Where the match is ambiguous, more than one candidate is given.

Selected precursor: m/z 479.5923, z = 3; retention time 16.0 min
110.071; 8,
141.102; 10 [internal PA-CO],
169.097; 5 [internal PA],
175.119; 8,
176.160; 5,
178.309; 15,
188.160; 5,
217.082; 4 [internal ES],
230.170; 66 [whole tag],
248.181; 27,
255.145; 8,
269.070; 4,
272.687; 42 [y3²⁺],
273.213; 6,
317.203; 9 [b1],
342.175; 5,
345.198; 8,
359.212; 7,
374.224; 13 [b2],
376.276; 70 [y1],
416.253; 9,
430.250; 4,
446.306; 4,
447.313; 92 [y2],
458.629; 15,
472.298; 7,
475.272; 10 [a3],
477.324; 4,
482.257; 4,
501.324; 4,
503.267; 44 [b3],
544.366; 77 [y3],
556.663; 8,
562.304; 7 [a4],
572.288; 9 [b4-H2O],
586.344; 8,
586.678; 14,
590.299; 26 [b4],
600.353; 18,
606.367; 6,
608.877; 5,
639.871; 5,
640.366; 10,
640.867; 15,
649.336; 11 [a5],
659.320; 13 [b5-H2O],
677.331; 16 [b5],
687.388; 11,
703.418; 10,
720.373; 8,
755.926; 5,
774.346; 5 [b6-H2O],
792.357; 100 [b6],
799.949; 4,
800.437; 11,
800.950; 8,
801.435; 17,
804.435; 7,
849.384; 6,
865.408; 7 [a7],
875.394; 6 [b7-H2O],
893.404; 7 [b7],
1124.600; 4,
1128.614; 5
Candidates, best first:
  (tmt)-SGESSDTPAK(tmt) - 99%
Mass error: -0.7 ppm; Explained intensity: 65%; Cleavages seen: 9 of 9; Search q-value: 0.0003

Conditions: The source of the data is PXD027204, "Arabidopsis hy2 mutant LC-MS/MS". The sample originates from Arabidopsis thaliana. The study asks how the phytochromobilin synthase gene HY2 takes part in the salt stress response of Arabidopsis. Seedlings of wild type (Col-4) and the hy2 mutant were treated with 200 mM NaCl or water (mock) for 5 h. Proteins were compared by TMT6-labelled quantitative proteomics with peptide pre-fractionation. Seedlings lysed in urea/SDS buffer, FASP digestion, TMT6 labelling, offline pre-fractionation on Ultimate 3000, nano-LC-MS/MS on Orbitrap Fusion Lumos with EASY-nLC; Proteome Discoverer 2.1 and Scaffold Q+. Protease used: trypsin. The instrument in this experiment was Orbitrap Fusion Lumos; ions were fragmented by HCD.